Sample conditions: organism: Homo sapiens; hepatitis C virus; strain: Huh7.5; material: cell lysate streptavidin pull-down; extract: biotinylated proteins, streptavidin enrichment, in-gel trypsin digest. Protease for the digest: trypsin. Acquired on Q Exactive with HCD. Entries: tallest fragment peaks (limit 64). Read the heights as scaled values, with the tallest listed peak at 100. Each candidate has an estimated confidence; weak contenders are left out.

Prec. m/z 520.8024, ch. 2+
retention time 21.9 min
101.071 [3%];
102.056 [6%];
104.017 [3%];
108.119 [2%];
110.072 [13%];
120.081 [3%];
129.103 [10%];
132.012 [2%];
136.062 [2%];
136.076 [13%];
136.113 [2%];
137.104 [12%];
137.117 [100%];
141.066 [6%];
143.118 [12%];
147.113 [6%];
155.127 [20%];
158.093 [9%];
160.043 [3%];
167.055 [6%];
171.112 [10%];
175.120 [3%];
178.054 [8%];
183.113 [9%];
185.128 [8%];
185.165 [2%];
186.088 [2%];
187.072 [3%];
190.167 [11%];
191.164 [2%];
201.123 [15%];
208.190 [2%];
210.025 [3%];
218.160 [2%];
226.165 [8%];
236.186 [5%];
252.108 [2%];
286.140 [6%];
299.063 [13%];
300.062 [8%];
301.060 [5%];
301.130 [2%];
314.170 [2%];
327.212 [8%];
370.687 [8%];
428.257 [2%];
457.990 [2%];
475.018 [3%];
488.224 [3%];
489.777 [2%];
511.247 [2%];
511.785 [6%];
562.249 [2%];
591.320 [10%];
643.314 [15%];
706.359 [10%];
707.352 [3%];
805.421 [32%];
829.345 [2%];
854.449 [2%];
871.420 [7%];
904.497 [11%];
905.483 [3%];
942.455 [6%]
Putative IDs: {"K(+8)VVDYTTAK(+8)": "near certain, 99%"}
Share of listed intensity explained: 44%
Cleavages seen: 8 of 8
Protein match: Ras-related protein Rab-1A (RAB1A, P62820)
Residues: 132-140
Order not fixed by the main ion series: none
Explained peaks:
mz,ion
155.127,y1
226.165,y2
327.212,y3
428.257,y4
591.320,y5
706.359,y6
805.421,y7
904.497,y8
236.186,b2
137.117,y1-H2O
208.190,a2
314.170,int VVD
136.076,imm(Y)